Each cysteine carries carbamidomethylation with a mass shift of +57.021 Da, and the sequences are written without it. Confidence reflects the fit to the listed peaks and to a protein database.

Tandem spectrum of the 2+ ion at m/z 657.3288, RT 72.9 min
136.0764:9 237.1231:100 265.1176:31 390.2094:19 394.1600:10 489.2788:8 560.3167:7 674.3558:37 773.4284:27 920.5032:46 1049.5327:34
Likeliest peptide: TYEFVNAVTGGR, very strong, 99%
Elemental formula: C58H88N16O19
Precursor error: +1.4 ppm
Matched intensity: 100%
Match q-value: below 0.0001
Peak annotations:
136.0764 9 Imm-Y
237.1231 100 a2
265.1176 31 b2
390.2094 19 y4
394.1600 10 b3
489.2788 8 y5
560.3167 7 y6
674.3558 37 y7
773.4284 27 y8
920.5032 46 y9
1049.5327 34 y10

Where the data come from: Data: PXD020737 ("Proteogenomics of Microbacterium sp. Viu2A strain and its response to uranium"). Derived from Microbacterium sp. Shotgun proteomics of the bacterium Microbacterium sp. Viu2A exposed to 10 µM uranyl nitrate versus an unexposed control. Cells were sampled 30 min, 4 h and 24 h after exposure, and proteins were identified against a database derived from the strain's complete genome. Protease for the digest: trypsin. Tandem mass spectra were obtained on Q Exactive HF.